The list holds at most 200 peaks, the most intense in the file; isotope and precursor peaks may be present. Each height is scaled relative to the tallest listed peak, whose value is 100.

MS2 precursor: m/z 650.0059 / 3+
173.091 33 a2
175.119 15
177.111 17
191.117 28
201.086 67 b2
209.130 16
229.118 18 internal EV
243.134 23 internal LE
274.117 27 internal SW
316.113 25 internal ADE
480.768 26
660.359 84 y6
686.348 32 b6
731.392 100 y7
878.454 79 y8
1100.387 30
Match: AESWIVLEAAFAADEVVK
Certainty: good, 90%
Runners-up: none
Calculated monoisotopic mass: 1946.9989 Da; Explained intensity: 79%; Bonds covered: 5 of 17; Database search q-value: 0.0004; Taxon: Pseudomonas aeruginosa; Residues the ladder does not order: A1-E2, S3-V6, L7-A10, A13-K18

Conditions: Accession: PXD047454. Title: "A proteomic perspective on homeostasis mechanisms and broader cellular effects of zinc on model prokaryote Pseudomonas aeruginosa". Organism(s): Pseudomonas aeruginosa PAO1. Recorded for this sample: material: cells; medium: M9 minimal medium; time: 16 h (mid-log phase). Digestion was done with trypsin. The instrument was Q Exactive.